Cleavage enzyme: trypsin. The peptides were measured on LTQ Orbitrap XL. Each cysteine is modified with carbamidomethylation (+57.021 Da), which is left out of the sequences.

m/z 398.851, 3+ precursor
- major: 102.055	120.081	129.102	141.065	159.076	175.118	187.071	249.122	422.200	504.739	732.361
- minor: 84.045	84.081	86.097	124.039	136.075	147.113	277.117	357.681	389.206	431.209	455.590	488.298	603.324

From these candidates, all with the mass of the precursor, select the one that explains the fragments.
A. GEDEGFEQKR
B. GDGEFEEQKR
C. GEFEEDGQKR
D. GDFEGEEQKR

The answer is GEFEEDGQKR, option C. Matching b and y ions: 3 for A, 1 for B, 7 for C and 1 for D.

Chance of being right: 99%
Interpreted peaks: 120.081 Imm-F; 159.076 a2; 422.200 y7-H2O²⁺; 732.361 y6; 249.122 internal EF-CO; 102.055 Imm-E; 175.118 y1; 187.071 b2; 504.739 y8²⁺; 277.117 internal EF; 84.081 Imm-K-NH3; 84.045 Imm-E-H2O; 431.209 y7²⁺; 603.324 y5; 488.298 y4; 357.681 y6-H2O²⁺